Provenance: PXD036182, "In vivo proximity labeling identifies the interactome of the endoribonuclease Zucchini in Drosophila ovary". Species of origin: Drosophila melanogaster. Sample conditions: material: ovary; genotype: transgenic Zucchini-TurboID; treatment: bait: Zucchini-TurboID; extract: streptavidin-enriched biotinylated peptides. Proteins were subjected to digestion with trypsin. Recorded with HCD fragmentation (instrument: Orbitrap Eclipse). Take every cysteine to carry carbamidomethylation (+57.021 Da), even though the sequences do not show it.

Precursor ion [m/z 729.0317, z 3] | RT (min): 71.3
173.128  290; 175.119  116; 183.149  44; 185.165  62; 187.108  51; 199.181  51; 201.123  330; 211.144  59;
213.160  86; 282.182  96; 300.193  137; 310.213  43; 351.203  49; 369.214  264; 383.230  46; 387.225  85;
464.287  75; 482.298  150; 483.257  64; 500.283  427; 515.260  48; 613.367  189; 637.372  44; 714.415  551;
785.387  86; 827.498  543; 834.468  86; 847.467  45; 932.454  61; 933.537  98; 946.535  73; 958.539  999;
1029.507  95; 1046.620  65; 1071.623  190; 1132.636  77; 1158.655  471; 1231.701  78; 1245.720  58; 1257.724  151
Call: KVFYVWFDAPFGYVSMTK - tentative
Annotated peaks: 211.144 is b2-NH3, 515.260 is y9²⁺, 637.372 is b5, 785.387 is y7, 932.454 is y8, 1029.507 is y9